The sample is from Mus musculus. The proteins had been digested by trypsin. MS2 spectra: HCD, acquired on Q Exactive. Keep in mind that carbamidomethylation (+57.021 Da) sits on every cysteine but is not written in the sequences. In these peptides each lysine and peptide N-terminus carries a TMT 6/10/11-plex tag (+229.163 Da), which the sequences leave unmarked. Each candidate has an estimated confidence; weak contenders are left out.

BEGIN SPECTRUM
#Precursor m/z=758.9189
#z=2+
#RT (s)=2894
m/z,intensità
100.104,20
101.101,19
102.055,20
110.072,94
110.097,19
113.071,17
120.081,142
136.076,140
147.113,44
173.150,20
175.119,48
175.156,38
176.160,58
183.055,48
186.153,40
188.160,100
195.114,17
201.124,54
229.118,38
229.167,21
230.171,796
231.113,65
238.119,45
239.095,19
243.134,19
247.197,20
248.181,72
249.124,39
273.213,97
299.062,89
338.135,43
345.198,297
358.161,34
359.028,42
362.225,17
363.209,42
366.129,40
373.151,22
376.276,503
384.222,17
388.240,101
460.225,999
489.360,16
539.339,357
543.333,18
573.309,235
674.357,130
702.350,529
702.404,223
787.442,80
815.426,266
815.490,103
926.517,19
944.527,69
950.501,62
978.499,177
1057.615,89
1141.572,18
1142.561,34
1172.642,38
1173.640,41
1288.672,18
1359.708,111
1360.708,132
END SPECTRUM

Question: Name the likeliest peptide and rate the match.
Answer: DDLELYYK
Confidence: 99%

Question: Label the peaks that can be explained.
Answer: imm E (102.055) | imm Y (136.076) | int(DL-CO) (201.124) | int(DL) (229.118) | whole tag (230.171) | int(LE) (243.134) | b1 (345.198) | int(DLE) (358.161) | y1 (376.276) | b2 (460.225) | y2 (539.339) | b3 (573.309) | a4 (674.357) | b4 (702.350) | y3 (702.404) | y4 (815.490) | y5-H2O (926.517) | y5 (944.527) | a6 (950.501) | b6 (978.499) | y6 (1057.615) | b7 (1141.572) | y7 (1172.642) | y7 iso1 (1173.640)

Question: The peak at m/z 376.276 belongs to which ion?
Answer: That peak, m/z 376.276, is y1: the last residue (K), charge 1+.

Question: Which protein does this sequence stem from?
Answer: Conserved oligomeric Golgi complex subunit 2 (Cog2, Q921L5), residues 47 to 54.

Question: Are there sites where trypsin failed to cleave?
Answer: No, none.

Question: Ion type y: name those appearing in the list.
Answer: y1, y2, y3, y4, y5, y6 and y7.